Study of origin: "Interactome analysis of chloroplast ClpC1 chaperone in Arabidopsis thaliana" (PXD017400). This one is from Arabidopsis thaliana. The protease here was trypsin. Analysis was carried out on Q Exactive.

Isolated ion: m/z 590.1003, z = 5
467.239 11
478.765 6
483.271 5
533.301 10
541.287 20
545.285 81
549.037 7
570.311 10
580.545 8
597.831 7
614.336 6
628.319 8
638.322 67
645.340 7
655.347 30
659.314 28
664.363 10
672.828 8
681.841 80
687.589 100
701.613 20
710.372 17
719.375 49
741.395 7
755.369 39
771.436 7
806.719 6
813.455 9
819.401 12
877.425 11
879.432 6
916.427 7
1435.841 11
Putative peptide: RLTGKHETASIDQFSWGVANRGC(cam)SIR, fairly confident
Modifications: carbamidomethylation on C23; Elemental formula: C125H200N42O39S; Share of listed intensity explained: 60%; Bonds covered: 8 of 25; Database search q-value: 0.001; Precursor neutral mass: 2945.465 Da; Order not shown by the fragments: R1-S10, G17-V18, A19-R26
Ions assigned:
467.239 11 y8++
478.765 6 n/a
483.271 5 n/a
533.301 10 n/a
541.287 20 b10++
545.285 81 y10++
549.037 7 n/a
570.311 10 n/a
580.545 8 n/a
597.831 7 b11++
614.336 6 n/a
628.319 8 n/a
638.322 67 y11++
645.340 7 n/a
655.347 30 b12++
659.314 28 n/a
664.363 10 n/a
672.828 8 y12-H2O++
681.841 80 y12++
687.589 100 n/a
701.613 20 n/a
710.372 17 b13-H2O++
719.375 49 b13++
741.395 7 n/a
755.369 39 y13++
771.436 7 n/a
806.719 6 n/a
813.455 9 n/a
819.401 12 y14++
877.425 11 n/a
879.432 6 n/a
916.427 7 y8-NH3
1435.841 11 n/a